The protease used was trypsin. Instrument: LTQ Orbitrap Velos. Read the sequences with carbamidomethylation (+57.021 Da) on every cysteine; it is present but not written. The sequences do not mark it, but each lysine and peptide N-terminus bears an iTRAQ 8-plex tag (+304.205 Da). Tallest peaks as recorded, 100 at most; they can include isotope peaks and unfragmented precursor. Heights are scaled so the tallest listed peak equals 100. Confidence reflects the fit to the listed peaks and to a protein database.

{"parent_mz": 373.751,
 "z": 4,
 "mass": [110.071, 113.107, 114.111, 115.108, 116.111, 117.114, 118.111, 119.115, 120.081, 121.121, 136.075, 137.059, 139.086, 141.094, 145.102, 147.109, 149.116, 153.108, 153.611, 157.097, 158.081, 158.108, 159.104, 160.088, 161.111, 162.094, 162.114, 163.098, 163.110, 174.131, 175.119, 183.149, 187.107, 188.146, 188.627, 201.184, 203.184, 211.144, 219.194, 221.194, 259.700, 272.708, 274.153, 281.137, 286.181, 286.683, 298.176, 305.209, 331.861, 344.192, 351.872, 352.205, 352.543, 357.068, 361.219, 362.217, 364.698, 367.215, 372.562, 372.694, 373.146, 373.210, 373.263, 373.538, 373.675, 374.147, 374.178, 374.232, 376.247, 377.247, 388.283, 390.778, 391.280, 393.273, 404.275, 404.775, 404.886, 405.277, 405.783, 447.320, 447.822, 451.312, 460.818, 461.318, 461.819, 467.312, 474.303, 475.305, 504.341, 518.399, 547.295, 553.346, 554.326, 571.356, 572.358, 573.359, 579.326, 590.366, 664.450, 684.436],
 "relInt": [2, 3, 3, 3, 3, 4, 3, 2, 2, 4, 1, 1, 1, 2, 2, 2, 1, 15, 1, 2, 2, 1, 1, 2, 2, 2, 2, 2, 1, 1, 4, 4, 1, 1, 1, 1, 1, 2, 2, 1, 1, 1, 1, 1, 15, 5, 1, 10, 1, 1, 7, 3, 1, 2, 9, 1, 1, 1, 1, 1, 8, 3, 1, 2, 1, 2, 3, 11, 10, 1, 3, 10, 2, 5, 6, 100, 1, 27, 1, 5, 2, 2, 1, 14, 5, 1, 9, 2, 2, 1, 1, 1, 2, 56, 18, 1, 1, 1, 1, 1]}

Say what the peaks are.
175.119 y1, 361.219 y3, 474.303 y4, 571.356 y5, 286.181 y5++, 684.436 y6, 376.247 b1, 404.775 b2++, 461.318 b3++, 344.192 y3-NH3, 553.346 y5-H2O, 554.326 y5-NH3, 183.149 internal IP-CO, 187.107 internal SV, 211.144 internal IP, 298.176 internal PLS, 113.107 tag reporter, 114.111 tag reporter, 115.108 tag reporter, 116.111 tag reporter, 117.114 tag reporter, 118.111 tag reporter, 119.115 tag reporter, 121.121 tag reporter, 286.683 y5++ iso1, 377.247 b1 iso1, 405.277 b2++ iso1, 461.819 b3++ iso1, 475.305 y4 iso1, 572.358 y5 iso1, 573.359 y5 iso2

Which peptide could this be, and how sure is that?
AKIPLSVR
Estimated probability: 0.99